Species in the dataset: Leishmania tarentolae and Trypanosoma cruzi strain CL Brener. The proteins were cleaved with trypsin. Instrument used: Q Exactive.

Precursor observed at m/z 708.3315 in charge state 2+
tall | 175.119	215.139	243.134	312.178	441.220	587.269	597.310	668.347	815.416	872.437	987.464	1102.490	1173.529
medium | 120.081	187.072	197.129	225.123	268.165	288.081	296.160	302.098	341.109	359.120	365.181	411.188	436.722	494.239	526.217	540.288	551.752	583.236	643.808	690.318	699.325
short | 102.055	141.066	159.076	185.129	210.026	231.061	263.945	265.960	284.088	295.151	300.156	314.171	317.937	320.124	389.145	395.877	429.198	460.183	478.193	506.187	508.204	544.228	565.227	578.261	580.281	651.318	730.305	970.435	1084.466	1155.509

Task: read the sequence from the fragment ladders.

The precursor is at m/z 708.3315, its charge is 2+, and its neutral mass is 1414.648 Da.

y series, read from the C-terminus, starting from water plus a proton (19.018):
y1 175.119: +156.101 = R
y2 312.178: +137.059 = H
y3 441.220: +129.042 = E
y4 540.288: +99.068 = V
y5 597.310: +57.022 = G
y6 668.347: +71.037 = A
y7 815.416: +147.069 = F
y8 872.437: +57.021 = G
y9 987.464: +115.027 = D
y10 1102.490: +115.026 = D
y11 1173.529: +71.039 = A
Going from the last y ion to the whole peptide (MH+): 242.13 = possibly E + L/I, or K + N (order not shown)

Reading from the N-terminal end, the b series starts at a proton (1.007):
b2 243.134: +242.127 = possibly E + L/I, or K + N (order not shown)
b3 314.171: +71.037 = A
b4 429.198: +115.027 = D
b5 544.228: +115.030 = D

Together the steps give [gap 242.127]ADDGFAGVEHR, with each open stretch written as its mass.

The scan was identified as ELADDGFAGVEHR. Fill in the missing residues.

242.127: EL, 242.127 by calculation
Total: 1414.648 Da calculated, 1414.648 Da from the precursor.

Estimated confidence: very strong, 99%
Ion assignments: 102.055 a1; 120.081 F immonium; 159.076 int(AD-CO); 175.119 y1; 185.129 int(LA); 187.072 int(AD); 215.139 a2; 225.123 b2-H2O; 231.061 int(DD); 243.134 b2; 288.081 int(DDG); 295.151 y2-NH3; 296.160 b3-H2O; 300.156 int(LAD); 302.098 int(ADD); 312.178 y2; 314.171 b3; 320.124 int(DGF); 359.120 int(ADDG); 411.188 b4-H2O; 429.198 b4; 436.722 y8 2+; 441.220 y3; 494.239 y9 2+; 526.217 b5-H2O; 540.288 y4; 544.228 b5; 551.752 y10 2+; 578.261 y11-H2O 2+; 580.281 y5-NH3; 583.236 b6-H2O; 587.269 y11 2+; 597.310 y5; 643.808 y12 2+; 651.318 y6-NH3; 668.347 y6; 699.325 p-H2O 2+; 730.305 b7-H2O; 815.416 y7; 872.437 y8; 970.435 y9-NH3; 987.464 y9; 1102.490 y10; 1155.509 y11-H2O; 1173.529 y11